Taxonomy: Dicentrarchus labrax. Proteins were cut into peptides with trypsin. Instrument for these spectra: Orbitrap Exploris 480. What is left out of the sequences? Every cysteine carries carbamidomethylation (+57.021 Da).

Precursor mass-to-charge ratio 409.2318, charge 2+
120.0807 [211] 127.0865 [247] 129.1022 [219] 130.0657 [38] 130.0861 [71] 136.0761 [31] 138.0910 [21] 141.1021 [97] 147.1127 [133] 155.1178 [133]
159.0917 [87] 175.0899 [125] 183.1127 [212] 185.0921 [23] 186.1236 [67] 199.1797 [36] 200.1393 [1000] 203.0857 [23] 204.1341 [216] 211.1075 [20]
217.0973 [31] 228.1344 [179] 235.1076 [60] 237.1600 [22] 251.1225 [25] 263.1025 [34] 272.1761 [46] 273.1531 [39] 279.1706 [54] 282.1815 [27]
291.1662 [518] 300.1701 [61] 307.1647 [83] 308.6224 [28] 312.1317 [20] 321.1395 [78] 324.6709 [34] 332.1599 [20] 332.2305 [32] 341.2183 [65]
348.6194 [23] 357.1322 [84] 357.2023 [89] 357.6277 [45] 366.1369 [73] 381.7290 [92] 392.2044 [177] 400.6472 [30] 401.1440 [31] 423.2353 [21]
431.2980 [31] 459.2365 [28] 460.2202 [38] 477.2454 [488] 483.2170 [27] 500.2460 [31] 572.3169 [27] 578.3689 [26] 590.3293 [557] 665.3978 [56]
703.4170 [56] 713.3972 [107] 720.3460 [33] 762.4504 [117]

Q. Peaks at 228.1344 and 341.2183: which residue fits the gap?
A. The interval measures 113.0839 and matches leucine or isoleucine (L/I), residue mass 113.0841.

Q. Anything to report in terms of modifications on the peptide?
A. None to report.

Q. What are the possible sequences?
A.
1) NLLWSGK | 0.99

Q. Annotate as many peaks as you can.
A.
y1: 147.1127
y2: 204.1341
y3: 291.1662
y4: 477.2454
y5: 590.3293
y6: 703.4170
b2: 228.1344
b3: 341.2183
y1-H2O: 129.1022
y1-NH3: 130.0861
y2-H2O: 186.1236
y3-H2O: 273.1531
y4-H2O: 459.2365
y4-NH3: 460.2202
y5-H2O: 572.3169
b2-NH3: 211.1075
a2: 200.1393
internal LW-CO: 272.1761
internal LW: 300.1701
imm. W: 159.0917